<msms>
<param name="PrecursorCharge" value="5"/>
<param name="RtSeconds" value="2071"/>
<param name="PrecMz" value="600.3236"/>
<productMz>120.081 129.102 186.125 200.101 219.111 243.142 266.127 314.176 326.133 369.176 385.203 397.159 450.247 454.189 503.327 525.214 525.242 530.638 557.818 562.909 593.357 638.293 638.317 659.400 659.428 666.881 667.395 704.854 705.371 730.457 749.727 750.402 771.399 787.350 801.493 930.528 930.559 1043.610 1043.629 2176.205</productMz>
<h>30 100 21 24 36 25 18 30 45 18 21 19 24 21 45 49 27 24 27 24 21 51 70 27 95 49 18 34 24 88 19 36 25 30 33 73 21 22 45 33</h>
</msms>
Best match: MGHAGAIIAGGKGTADEKFAALEAAGVKTVR
Certainty: very strong, 99%
Intensity explained: 62% | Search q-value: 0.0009 | Order taken from the database: M1-H3, G10-D16, E17-K18, G26-V27, K28-R31
Annotation:
y4: 503.327
y6: 659.428
y7: 730.457
y8: 801.493
y9: 930.528
y10: 1043.629
y12^2+: 593.357
y13^2+: 666.881
y15^3+: 530.638
y22: 2176.205
y23^3+: 749.727
b3: 326.133
b4: 397.159
b5: 454.189
b6: 525.214
b7: 638.317
b16^2+: 704.854
internal GK: 186.125
internal AGA: 200.101
internal FA: 219.111
internal GHA: 266.127
F immonium: 120.081

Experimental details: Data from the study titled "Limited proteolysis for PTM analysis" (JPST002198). The digestion used trypsin. The peptides were measured on TripleTOF 5600.